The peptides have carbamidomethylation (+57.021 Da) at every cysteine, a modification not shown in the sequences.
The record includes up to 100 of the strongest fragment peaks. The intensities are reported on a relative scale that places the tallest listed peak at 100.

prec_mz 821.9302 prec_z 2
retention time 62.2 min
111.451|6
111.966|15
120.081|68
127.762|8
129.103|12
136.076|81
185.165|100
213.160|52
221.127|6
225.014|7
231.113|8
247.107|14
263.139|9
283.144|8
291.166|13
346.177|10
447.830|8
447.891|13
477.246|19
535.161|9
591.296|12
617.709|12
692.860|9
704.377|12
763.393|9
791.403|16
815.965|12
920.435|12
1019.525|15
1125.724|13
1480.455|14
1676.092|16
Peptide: IVYTFVESLNWSGK, very strong
PTMs: none
Calculated mass: 1641.8403 Da
Mass error: +3.4 ppm
Backbone bonds with an ion: 8 of 13
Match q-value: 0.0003
From protein: Flavodoxin (TPE_1376, S6A3U6)
Stretches of unproven order: I1-V2, Y3-F5, S12-K14
Peak annotations:
120.081 immonium F
129.103 y1-H2O
136.076 immonium Y
185.165 a2
213.160 b2
263.139 internal VY
291.166 y3
477.246 y4
591.296 y5
704.377 y6
791.403 y7
920.435 y8
1019.525 y9

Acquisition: The sample: organism: Treponema pedis; material: cell pellet. enzyme=trypsin. The peptides were measured on Q Exactive.